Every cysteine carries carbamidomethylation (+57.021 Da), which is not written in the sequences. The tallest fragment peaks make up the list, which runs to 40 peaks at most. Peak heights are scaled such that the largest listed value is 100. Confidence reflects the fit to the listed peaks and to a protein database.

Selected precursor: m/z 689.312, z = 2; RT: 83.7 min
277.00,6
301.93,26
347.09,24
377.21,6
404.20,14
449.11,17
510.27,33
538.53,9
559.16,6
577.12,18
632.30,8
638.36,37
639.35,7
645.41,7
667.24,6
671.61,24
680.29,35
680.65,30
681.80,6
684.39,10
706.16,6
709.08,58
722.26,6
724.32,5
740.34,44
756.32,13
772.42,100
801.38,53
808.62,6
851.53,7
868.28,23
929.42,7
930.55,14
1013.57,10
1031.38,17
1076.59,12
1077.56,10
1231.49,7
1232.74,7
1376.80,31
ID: DGEFQYGAYTVK
Probability correct: 99%
Lower-ranked matches: none in contention
Mods: none | Matched intensity: 51% | Backbone bonds with an ion: 8 of 11 | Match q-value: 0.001 | From protein: Transketolase (tkt, K0NCZ9) | Location: 536-547 | Organism: Desulfobacula toluolica | Measured neutral mass: 1376.609 Da
Fragment assignments:
277.00,6 = unassigned
301.93,26 = b3
347.09,24 = y3
377.21,6 = unassigned
404.20,14 = unassigned
449.11,17 = b4
510.27,33 = y4
538.53,9 = unassigned
559.16,6 = b5-H2O
577.12,18 = b5
632.30,8 = y11 2+
638.36,37 = y6
639.35,7 = y6 iso1
645.41,7 = unassigned
667.24,6 = unassigned
671.61,24 = unassigned
680.29,35 = prec-H2O 2+
680.65,30 = unassigned
681.80,6 = unassigned
684.39,10 = unassigned
706.16,6 = unassigned
709.08,58 = unassigned
722.26,6 = b6-H2O
724.32,5 = unassigned
740.34,44 = b6
756.32,13 = unassigned
772.42,100 = unassigned
801.38,53 = y7
808.62,6 = unassigned
851.53,7 = unassigned
868.28,23 = b8
929.42,7 = y8
930.55,14 = unassigned
1013.57,10 = unassigned
1031.38,17 = b9
1076.59,12 = y9
1077.56,10 = y9 iso1
1231.49,7 = b11
1232.74,7 = unassigned
1376.80,31 = unassigned

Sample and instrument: The sample comes from Desulfobacula toluolica Tol2. Sample details: strain: Tol2; material: cells. Protein cleavage by trypsin. Recorded on Bruker Daltonics amaZon series. MS2 resolution: low (0.5 m/z tolerance).